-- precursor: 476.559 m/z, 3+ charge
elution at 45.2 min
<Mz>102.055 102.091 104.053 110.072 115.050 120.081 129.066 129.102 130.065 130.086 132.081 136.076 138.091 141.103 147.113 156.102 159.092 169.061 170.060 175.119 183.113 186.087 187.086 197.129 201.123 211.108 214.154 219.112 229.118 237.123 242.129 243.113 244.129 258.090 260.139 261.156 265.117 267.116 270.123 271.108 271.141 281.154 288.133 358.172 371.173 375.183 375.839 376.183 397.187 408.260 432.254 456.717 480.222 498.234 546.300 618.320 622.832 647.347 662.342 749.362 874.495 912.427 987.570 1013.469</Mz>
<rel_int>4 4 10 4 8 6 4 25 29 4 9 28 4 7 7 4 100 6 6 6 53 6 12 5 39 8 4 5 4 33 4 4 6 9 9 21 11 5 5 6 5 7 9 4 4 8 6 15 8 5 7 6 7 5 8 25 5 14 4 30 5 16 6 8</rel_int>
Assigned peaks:
| m/z | ion |
|---|---|
| 147.11 | y1 +K |
| 261.16 | y2 +N |
| 376.18 | y3 +D |
| 618.32 | y4 +K[+114.0429] |
| 749.36 | y5 +M |
| 375.18 | y5++ |
| 912.43 | y6 +Y |
| 456.72 | y6++ |
| 1013.47 | y7 +T |
| 229.12 | b2 +EV |
| 129.10 | y1-H2O |
| 130.09 | y1-NH3 |
| 244.13 | y2-NH3 |
| 358.17 | y3-H2O |
| 211.11 | b2-H2O |
| 397.19 | b3-H2O |
| 498.23 | b4-H2O |
| 102.06 | a1 |
| 201.12 | a2 |
| 237.12 | TY-CO internal |
| 260.14 | WT-CO internal |
| 265.12 | TY internal |
| 270.12 | WT-H2O internal |
| 288.13 | WT internal |
| 104.05 | imm(M) |
| 136.08 | imm(Y) |
| 159.09 | imm(W) |
Peptide call: EVWTYMK[+114.0429]DNK
P(correct): 0.99
Alternatives: none
Chemical formula: C63H94N16O20S
Theoretical neutral mass: 1426.6551 Da
Bond coverage: 8 of 9
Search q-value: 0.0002
Neutral mass: 1426.655 Da
Stretches of unproven order: E1-V2

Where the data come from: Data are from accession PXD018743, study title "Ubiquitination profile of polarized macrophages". Biological source: Mus musculus. Recorded for this sample: material: macrophages; treatment: interleukin-4; extract: K-ε-GG ubiquitin remnant peptide enrichment. Digestion: trypsin. Recorded with HCD fragmentation (instrument: Q Exactive).